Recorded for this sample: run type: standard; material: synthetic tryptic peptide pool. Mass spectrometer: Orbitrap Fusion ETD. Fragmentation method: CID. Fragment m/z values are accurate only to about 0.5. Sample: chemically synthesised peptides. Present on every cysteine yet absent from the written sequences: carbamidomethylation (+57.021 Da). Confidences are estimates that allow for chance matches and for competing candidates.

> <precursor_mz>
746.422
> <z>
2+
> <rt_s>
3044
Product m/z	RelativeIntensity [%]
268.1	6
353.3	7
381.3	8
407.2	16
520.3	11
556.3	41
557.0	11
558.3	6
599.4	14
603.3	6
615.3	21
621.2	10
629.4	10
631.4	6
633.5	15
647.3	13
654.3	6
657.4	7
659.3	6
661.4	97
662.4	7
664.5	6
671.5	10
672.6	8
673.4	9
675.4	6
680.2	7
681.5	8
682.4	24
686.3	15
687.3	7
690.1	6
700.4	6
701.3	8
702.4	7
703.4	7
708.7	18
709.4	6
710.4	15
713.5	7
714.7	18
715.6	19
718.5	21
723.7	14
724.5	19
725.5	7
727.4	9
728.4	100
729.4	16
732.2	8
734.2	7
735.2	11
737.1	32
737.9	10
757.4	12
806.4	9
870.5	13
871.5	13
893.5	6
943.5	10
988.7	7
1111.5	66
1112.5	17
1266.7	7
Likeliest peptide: GLPLPAWASPDVLR (0.99)
Calculated monoisotopic mass: 1490.8245 Da | Intensity explained: 37% | Backbone bonds with an ion: 7 of 13 | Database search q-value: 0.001 | Precursor neutral mass: 1490.829 Da | Peptide ends: one end was not made by the enzyme | Order taken from the database: G1-L2, P5-A6, P10-R14
Annotation: 599.4 -> y5, 686.3 -> y6 +S, 757.4 -> y7 +A, 943.5 -> y8 +W, 1111.5 -> y10 +PA, 556.3 -> y10++, 661.4 -> y12++ +PL, 268.1 -> b3 +GLP, 381.3 -> b4 +L, 735.2 -> b7 +PAW, 806.4 -> b8 +A, 893.5 -> b9 +S, 353.3 -> a4, 737.1 -> parent-H2O++, 687.3 -> y6 M+1, 1112.5 -> y10 M+1